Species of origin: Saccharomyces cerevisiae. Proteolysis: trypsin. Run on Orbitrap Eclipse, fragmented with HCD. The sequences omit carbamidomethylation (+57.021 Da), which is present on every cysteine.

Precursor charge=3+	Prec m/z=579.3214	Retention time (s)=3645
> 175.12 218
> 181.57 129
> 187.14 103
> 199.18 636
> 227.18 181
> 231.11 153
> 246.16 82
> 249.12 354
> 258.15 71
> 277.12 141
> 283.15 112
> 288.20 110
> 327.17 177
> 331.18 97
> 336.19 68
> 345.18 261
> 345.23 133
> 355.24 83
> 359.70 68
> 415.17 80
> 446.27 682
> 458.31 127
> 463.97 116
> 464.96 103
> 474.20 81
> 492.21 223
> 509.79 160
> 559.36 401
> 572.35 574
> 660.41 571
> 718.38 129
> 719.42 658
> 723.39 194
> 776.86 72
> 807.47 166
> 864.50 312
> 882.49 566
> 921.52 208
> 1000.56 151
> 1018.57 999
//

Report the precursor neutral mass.
Computed: 1734.942 Da. Method: (m/z − 1.00728) × 3.

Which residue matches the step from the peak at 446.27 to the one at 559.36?
Gap: 113.09 | Match: leucine or isoleucine (L/I) | Residue mass: 113.08

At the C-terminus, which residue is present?
The residue is arginine (R).

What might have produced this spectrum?
LISSK[Acetyl]M[Oxidation]PGGFTITVAR
Probability: 99%

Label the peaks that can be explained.
y(1) at 175.12 | a(2) at 199.18 | b(2) at 227.18 | int. FT-18 at 231.11 | y(2) at 246.16 | int. FT at 249.12 | int. SK[Acetyl] at 258.15 | int. SSK[Acetyl]-18 at 327.17 | int. SSK[Acetyl] at 345.18 | y(3) at 345.23 | b(6)^2 at 359.70 | y(4) at 446.27 | int. SSK[Acetyl]M[Oxidation] at 492.21 | y(10)^2 at 509.79 | y(5) at 559.36 | y(6) at 660.41 | b(6) at 718.38 | y(7) at 807.47 | y(8) at 864.50 | y(9) at 921.52 | y(10)-18 at 1000.56 | y(10) at 1018.57

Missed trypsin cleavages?
No missed cleavages.